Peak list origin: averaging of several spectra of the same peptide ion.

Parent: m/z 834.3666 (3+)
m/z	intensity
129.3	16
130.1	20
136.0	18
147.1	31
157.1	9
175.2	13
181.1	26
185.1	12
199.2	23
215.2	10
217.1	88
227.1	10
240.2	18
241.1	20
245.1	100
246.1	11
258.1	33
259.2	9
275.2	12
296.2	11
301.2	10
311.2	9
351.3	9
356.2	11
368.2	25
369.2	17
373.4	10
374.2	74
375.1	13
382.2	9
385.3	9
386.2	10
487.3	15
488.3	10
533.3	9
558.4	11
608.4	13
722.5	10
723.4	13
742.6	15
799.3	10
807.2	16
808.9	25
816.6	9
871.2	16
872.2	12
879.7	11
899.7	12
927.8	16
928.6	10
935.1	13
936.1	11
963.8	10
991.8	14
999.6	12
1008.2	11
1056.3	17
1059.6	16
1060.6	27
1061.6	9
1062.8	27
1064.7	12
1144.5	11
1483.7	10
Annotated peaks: 147.1 y1; 275.2 y2; 1060.6 y8; 1008.2 y17^2; 1064.7 y18^2; 245.1 b2; 374.2 b3; 487.3 b4; 130.1 y1-NH3; 385.3 y3-H2O; 386.2 y3-NH3; 227.1 b2-H2O; 356.2 b3-H2O; 217.1 a2; 258.1 y2-NH3 or y4-NH3^2; 375.1 b3 iso1; 1061.6 y8 iso1
Top hit: DEELAANYLLDHGHEFDEQQQ
Match probability: 90%
Next best: none
Calculated mass: 2500.0779 Da
Share of listed intensity explained: 43%
Bond coverage: 6 of 20
Stretches of unproven order: D1-E2, A5-G13, H14-Q19

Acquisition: This sample is of Zea mays origin. Fragmentation by HCD. The fragment scans are low resolution (about ±0.5 m/z).